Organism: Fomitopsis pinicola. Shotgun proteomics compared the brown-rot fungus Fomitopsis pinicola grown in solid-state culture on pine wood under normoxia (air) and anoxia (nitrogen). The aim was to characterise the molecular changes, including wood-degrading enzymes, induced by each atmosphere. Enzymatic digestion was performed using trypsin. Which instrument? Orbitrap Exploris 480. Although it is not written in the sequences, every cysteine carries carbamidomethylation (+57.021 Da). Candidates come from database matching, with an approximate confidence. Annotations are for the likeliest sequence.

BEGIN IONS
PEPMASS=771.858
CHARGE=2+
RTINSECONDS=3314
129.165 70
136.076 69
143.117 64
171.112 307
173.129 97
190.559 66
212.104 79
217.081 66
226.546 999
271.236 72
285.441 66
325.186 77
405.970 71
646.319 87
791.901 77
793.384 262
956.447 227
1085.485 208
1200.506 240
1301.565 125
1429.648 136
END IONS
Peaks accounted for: [(646.319, "y5"), (793.384, "y6 +F"), (956.447, "y7 +Y"), (1085.485, "y8 +E"), (1200.506, "y9 +D"), (1301.565, "y10 +T"), (1429.648, "y12 +GA"), (171.112, "b2 +LG"), (325.186, "b4-H2O"), (143.117, "a2"), (217.081, "internal TD"), (136.076, "imm(Y)")]
Match: LGATDEYFENEVR
ID confidence: very high
Other possibilities: none
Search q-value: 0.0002
Precursor neutral mass: 1541.701 Da